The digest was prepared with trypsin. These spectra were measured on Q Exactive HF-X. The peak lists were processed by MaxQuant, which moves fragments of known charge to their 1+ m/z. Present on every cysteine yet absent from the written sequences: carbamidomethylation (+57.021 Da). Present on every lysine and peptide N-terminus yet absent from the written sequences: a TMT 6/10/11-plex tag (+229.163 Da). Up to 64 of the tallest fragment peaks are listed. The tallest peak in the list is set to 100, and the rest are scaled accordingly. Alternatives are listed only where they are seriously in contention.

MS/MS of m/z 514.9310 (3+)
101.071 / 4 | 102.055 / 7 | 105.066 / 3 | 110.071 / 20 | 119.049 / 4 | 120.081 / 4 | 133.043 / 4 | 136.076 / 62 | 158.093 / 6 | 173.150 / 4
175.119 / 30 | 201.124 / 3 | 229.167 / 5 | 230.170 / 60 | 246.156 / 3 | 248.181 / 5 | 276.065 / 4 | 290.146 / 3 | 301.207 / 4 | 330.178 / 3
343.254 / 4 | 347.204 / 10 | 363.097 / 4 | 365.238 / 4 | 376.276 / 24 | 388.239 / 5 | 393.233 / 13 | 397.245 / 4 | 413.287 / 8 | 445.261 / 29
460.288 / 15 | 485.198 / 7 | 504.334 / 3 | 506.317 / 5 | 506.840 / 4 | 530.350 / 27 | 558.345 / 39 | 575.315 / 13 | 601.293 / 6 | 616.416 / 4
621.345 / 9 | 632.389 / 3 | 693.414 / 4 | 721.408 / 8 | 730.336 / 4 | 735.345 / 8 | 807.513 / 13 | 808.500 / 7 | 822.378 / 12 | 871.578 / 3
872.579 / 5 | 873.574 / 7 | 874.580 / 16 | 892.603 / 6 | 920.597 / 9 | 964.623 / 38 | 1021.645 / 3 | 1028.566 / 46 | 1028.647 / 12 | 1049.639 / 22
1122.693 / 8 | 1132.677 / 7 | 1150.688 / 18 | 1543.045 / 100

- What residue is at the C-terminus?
  Arginine (R)

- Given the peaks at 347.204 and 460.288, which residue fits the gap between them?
  The two peaks differ by 113.084; this matches leucine or isoleucine (L/I), residue mass 113.084.

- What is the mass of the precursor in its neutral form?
  It comes to 1541.771 Da, via (m/z − 1.00728) × 3.

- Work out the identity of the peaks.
  y1 175.119, y2 246.156, y3 347.204, y4 460.288, y5 575.315, y6 735.345, y7 822.378, b2 388.239, b3 445.261, b4 558.345, b5 721.408, y1-NH3 158.093, y3-NH3 330.178, a4 530.350, a5 693.414, internal SCD 363.097, immonium C(cam) 133.043, immonium Y 136.076, whole tag 230.170

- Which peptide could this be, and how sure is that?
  {"TGGLYSCDITAR": "very strong"}

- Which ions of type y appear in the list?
  y1, y2, y3, y4, y5, y6 and y7.